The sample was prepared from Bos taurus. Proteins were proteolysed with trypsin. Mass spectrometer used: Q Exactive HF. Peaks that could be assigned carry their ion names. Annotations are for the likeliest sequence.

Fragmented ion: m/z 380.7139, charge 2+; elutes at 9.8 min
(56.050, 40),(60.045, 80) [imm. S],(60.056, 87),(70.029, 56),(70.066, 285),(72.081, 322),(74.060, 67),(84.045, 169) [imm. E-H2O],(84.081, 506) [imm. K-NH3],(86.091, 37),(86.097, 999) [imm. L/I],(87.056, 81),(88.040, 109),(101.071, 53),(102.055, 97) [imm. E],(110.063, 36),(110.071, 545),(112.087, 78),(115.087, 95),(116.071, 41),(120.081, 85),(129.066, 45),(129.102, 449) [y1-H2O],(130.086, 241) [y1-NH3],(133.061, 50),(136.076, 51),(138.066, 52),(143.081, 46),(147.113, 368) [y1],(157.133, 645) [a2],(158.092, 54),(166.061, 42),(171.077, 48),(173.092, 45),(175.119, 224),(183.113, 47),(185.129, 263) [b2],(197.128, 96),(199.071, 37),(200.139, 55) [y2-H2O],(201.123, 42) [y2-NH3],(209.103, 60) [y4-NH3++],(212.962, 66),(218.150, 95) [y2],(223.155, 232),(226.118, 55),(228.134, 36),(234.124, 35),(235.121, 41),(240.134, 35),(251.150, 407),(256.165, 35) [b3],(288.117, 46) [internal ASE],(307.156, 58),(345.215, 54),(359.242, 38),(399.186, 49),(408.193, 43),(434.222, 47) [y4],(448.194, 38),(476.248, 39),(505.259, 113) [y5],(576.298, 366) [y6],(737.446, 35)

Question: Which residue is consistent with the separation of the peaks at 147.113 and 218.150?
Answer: Gap: 71.037 | Match: alanine (A) | Residue mass: 71.037

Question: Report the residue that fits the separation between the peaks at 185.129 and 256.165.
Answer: Between the peaks lies a gap of 71.036, matching alanine (A), for which the residue mass is 71.037.

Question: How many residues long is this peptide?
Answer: Number of residues: 8.

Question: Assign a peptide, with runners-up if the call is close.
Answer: ALAASEAK - high

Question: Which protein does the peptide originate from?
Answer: GIT ArfGAP 1 (GIT1, A0A3Q1M7Q3), residues 441 to 448.

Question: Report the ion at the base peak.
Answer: What appears at m/z 86.097 is imm. L/I, namely the immonium ion of leucine or isoleucine.

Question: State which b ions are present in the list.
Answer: b2 and b3.